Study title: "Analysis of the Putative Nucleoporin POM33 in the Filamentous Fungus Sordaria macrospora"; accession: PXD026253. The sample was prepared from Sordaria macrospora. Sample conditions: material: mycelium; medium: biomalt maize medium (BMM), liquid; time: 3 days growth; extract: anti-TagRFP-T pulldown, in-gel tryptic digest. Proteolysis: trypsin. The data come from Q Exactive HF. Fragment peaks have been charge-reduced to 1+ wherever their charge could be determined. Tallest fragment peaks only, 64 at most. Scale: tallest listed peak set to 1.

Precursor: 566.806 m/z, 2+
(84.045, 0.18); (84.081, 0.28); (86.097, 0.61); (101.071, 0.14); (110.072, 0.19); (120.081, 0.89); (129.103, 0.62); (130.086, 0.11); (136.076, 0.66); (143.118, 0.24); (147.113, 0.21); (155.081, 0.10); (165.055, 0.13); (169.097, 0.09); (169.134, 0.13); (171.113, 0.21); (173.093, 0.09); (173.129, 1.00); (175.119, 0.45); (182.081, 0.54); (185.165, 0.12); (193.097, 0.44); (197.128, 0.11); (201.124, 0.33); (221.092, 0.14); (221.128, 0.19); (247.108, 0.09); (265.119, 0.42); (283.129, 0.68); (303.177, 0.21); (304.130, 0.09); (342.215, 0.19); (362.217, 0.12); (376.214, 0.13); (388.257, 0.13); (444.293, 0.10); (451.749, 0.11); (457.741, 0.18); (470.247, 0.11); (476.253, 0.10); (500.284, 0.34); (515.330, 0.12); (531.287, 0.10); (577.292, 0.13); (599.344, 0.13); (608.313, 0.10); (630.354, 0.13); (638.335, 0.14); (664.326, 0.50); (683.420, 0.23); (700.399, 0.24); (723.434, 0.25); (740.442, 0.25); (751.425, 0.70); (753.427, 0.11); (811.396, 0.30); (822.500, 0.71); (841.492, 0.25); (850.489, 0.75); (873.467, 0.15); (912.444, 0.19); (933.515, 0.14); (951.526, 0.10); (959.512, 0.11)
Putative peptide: AQNRPALVTY
Assignment confidence: 0.99
Mods: none | Molecular formula: C50H81N15O15 | Calculated monoisotopic mass: 1131.6037 Da | Bond coverage: 7 of 9 | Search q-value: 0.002 | Protein: Tryptophan synthase (SMACR_08139, A0A8S8ZDN7) | Position in protein: 13-22 | Protein's organism: Sordaria macrospora | Specificity: one end was not made by the enzyme
Peak identities: 84.045 imm Q-NH3, 86.097 imm L/I, 101.071 imm Q, 136.076 imm Y, 182.081 y1, 265.119 y2-H2O, 283.129 y2, 376.214 b7++, 470.247 b4, 531.287 y9++, 638.335 b6, 751.425 b7, 822.500 a8, 850.489 b8, 933.515 y8